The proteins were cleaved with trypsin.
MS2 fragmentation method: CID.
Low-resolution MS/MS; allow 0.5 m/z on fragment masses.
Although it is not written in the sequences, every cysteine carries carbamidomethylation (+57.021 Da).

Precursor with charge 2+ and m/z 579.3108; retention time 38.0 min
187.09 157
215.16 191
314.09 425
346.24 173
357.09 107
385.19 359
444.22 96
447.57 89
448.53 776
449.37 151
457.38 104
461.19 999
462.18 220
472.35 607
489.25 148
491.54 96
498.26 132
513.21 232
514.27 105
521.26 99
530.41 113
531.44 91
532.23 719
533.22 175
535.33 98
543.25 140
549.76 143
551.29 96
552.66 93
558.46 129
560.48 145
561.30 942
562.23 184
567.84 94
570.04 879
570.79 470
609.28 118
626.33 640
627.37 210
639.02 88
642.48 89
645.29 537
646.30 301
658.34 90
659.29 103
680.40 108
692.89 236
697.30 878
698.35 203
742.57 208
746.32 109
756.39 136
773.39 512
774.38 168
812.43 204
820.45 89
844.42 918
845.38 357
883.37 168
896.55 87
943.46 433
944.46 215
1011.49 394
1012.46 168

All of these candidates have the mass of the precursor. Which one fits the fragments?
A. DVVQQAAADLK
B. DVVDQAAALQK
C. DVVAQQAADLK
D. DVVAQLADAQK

DVVAQLADAQK, listed as D. b and y ions matched in the spectrum: 7 for A, 8 for B, 10 for C and 17 for D.

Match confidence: 99%
Explained peaks: 461.19 y_4; 844.42 y_8; 570.04 precursor-H2O²⁺; 697.30 b_7; 532.23 y_5; 626.33 b_6; 472.35 y_9²⁺; 645.29 y_6; 773.39 y_7; 943.46 y_9; 314.09 b_3; 1011.49 b_10; 385.19 b_4; 845.38 y_8 isotope; 646.30 y_6 isotope; 513.21 b_5; 462.18 y_4 isotope; 944.46 y_9 isotope; 627.37 b_6 isotope; 812.43 b_8; 698.35 b_7 isotope; 215.16 b_2; 533.22 y_5 isotope; 346.24 y_3; 883.37 b_9; 774.38 y_7 isotope; 1012.46 b_10 isotope; 187.09 a_2; 756.39 y_7-NH3; 609.28 b_6-NH3; 680.40 b_7-NH3; 357.09 a_4; 444.22 y_4-NH3